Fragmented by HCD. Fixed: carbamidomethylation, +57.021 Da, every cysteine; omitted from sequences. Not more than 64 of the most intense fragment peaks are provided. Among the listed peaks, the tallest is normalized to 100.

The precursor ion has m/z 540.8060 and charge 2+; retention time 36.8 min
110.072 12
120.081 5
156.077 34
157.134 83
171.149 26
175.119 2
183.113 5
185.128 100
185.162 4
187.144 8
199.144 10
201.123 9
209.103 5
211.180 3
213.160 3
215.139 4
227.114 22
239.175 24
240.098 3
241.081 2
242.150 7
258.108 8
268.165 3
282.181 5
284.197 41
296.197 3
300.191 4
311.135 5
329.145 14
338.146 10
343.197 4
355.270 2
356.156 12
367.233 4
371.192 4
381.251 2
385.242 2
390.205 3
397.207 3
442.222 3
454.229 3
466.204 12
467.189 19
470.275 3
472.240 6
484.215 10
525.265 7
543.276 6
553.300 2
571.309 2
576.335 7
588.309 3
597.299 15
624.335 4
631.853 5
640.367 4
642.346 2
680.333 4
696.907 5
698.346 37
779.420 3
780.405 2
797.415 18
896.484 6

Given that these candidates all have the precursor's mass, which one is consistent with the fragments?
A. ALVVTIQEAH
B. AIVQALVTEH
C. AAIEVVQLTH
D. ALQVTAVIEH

A = ALVVTIQEAH. In terms of matched b and y ions, the counts are 10 for A, 5 for B, 1 for C and 3 for D.

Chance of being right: 0.99
Peak labels: 185.13 b2 | 157.13 a2 | 284.20 b3 | 698.35 y6 | 156.08 y1 | 171.15 VV-CO internal | 227.11 y2 | 467.19 y4-NH3 | 797.42 y7 | 597.30 y5 | 329.15 QEA internal | 356.16 y3 | 466.20 y4-H2O | 110.07 imm. H | 199.14 VV internal | 338.15 y3-H2O | 484.22 y4 | 201.12 VT internal | 258.11 QE internal | 187.14 TI-CO internal | 242.15 IQ internal | 472.24 TIQE internal | 896.48 y8 | 311.14 QEA-H2O internal | 209.10 y2-H2O | 282.18 VVT-H2O internal | 183.11 VT-H2O internal | 215.14 TI internal | 343.20 TIQ internal | 371.19 IQE internal | 300.19 VVT internal | 680.33 y6-H2O | 213.16 LV internal | 390.21 y7-H2O 2+ | 240.10 QE-H2O internal